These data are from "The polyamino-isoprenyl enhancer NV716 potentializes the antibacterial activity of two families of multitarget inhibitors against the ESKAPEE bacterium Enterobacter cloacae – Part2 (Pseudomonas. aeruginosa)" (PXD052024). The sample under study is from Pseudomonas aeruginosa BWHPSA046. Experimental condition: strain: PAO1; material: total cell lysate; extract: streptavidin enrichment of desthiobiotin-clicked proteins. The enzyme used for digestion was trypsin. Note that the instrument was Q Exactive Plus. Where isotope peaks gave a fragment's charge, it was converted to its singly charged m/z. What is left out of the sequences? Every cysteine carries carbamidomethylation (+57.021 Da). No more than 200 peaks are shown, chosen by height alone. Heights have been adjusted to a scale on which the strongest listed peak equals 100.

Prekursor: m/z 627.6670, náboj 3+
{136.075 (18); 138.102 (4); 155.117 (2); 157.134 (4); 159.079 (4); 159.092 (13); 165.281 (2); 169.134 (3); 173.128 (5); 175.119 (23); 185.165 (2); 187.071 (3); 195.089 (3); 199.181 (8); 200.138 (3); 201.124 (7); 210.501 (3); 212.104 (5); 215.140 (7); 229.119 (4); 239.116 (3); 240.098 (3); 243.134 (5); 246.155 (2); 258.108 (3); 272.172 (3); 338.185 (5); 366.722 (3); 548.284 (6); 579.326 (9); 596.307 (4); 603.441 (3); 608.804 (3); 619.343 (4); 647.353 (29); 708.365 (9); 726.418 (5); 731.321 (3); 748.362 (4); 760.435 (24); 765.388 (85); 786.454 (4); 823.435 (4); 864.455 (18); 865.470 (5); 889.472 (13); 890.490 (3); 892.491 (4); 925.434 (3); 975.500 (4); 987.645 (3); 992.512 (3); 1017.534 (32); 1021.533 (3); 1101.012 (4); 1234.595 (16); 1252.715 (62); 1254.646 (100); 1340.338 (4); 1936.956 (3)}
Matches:
1. YREVVLEQVGEQLYR - confident, 99%
Mods: none; Molecular formula: C84H133N23O26; Matched intensity: 50%; Cleavages seen: 10 of 14; Source protein: Nicotinate phosphoribosyltransferase 1 (pncB1, Q9HUP4); Protein positions: 140-154; Taxon: Pseudomonas aeruginosa; Order not shown by the fragments: Y1-V4, Q12-L13
Annotation:
mz,ion
136.08,Y immonium
175.12,y1
187.07,int GE
201.12,int EV-28
215.14,int LE-28
229.12,int EV
240.10,int EQ-18
243.13,int LE
258.11,int EQ
338.19,y2
548.28,b4
579.33,y4
647.35,b5
708.37,y5
748.36,y6-17
760.44,b6
765.39,y6
864.46,y7
889.47,b7
975.50,y8-17
992.51,y8
1017.53,b8